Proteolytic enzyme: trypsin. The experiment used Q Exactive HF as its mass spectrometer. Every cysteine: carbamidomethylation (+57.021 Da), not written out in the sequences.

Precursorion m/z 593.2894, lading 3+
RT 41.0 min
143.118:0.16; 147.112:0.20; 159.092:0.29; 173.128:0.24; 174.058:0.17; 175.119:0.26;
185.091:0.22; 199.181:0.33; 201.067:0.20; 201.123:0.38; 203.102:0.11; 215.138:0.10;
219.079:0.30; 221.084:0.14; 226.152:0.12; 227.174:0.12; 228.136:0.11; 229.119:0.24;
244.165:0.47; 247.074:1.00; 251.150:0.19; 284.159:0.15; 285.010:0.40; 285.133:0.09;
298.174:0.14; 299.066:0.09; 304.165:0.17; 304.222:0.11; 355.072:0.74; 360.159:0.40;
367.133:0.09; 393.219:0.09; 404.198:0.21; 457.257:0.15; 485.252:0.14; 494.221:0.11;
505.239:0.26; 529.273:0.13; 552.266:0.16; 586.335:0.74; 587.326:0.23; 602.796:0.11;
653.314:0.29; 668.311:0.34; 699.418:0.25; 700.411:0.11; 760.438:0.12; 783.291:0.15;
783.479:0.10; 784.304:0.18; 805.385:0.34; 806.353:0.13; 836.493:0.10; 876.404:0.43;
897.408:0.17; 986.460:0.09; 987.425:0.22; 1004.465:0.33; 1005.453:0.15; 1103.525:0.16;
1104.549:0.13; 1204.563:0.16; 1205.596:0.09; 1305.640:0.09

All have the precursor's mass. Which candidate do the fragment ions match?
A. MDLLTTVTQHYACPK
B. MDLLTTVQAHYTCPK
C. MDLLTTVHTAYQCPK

(B)

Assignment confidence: 0.99
Annotation: 147.11 -> y1, 244.17 -> y2, 404.20 -> y3, 505.24 -> y4, 668.31 -> y5, 876.40 -> y7, 1004.47 -> y8, 1103.53 -> y9, 552.27 -> y9²⁺, 1204.56 -> y10, 602.80 -> y10²⁺, 1305.64 -> y11, 653.31 -> y11²⁺, 247.07 -> b2, 360.16 -> b3, 986.46 -> y8-H2O, 987.43 -> y8-NH3, 494.22 -> y8-NH3²⁺, 219.08 -> a2